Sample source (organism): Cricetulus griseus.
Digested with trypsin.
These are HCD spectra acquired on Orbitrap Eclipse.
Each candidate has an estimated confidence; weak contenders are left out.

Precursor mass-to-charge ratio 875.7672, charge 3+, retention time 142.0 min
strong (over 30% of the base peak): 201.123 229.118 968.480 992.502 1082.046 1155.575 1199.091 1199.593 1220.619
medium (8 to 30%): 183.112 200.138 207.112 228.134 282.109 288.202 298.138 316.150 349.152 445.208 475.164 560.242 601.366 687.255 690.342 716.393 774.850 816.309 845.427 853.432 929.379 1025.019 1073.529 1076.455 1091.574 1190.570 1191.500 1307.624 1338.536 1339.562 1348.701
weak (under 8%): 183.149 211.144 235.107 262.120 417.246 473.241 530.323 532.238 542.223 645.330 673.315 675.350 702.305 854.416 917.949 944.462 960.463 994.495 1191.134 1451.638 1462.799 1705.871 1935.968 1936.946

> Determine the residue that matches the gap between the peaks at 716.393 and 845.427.
gap=129.034; residue=glutamate (E); residue mass=129.043

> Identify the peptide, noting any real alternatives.
N[Deamidated]LSFNITEDELKEVFEDALEIR
Confidence in the match: 95%

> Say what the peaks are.
| m/z | ion |
|---|---|
| 200.138 | internal NI-CO |
| 201.123 | a2 |
| 207.112 | internal SF-CO |
| 228.134 | internal NI |
| 229.118 | b2 |
| 235.107 | internal SF |
| 262.120 | internal FN |
| 288.202 | y2 |
| 298.138 | b3-H2O |
| 316.150 | b3 |
| 349.152 | internal SFN |
| 417.246 | y3 |
| 445.208 | b4-H2O |
| 475.164 | internal TEDE |
| 530.323 | y4 |
| 560.242 | b5-NH3 |
| 601.366 | y5 |
| 673.315 | b6-NH3 |
| 690.342 | b6 |
| 716.393 | y6 |
| 845.427 | y7 |
| 853.432 | y14++ |
| 917.949 | y15++ |
| 968.480 | y16++ |
| 992.502 | y8 |
| 1025.019 | y17++ |
| 1073.529 | y18-NH3++ |
| 1082.046 | y18++ |
| 1091.574 | y9 |
| 1155.575 | y19++ |
| 1190.570 | y20-NH3++ |
| 1199.091 | y20++ |
| 1199.593 | y20++ 13C |
| 1220.619 | y10 |
| 1348.701 | y11 |
| 1705.871 | y14 |
| 1935.968 | y16 |

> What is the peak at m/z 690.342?
The ion b6 accounts for m/z 690.342: the first 6 residues (NLSFNI), charge 1+.

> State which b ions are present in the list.
b2, b3 and b6.